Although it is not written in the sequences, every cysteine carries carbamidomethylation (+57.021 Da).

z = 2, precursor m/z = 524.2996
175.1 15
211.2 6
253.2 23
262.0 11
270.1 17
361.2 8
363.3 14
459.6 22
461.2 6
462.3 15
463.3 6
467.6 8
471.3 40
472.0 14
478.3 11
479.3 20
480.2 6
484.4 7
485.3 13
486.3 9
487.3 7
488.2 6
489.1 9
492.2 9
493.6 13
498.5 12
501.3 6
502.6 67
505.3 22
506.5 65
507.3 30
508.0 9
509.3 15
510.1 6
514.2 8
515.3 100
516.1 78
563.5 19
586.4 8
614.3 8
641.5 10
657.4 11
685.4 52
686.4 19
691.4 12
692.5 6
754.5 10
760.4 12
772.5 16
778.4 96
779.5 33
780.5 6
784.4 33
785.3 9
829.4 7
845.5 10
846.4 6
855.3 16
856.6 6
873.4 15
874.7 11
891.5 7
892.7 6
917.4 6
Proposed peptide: LRSQTVSTR
Certainty: 0.99
PTMs: none | Chemical formula: C42H78N16O15 | Calculated monoisotopic mass: 1046.5833 Da | Bonds covered: 7 of 8 | Observed mass: 1046.585 Da | Order not fixed by the main ion series: L1-R2
Peaks accounted for:
y1 175.1
b2-17 253.2
b2 270.1
y3 363.3
y4 462.3
b4 485.3
prec-18^2 515.3
y5 563.5
b5 586.4
a6 657.4
b6 685.4
b6 isotope 686.4
y6 691.4
y6 isotope 692.5
b7-18 754.5
y7-18 760.4
b7 772.5
y7 778.4
y7 isotope 779.5
a8 845.5
b8-17 856.6
b8 873.4

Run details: In terms of species, the sample is from Mus musculus. Sample details: run type: fraction series; material: bone marrow-derived macrophage conditioned medium; medium: serum-free medium; time: 24 hours culture; extract: SDS-PAGE gel slices, in-gel trypsin digest. Proteolysis was carried out with trypsin. Data were collected on LTQ Orbitrap. Expect fragment mass errors of up to 0.5 m/z.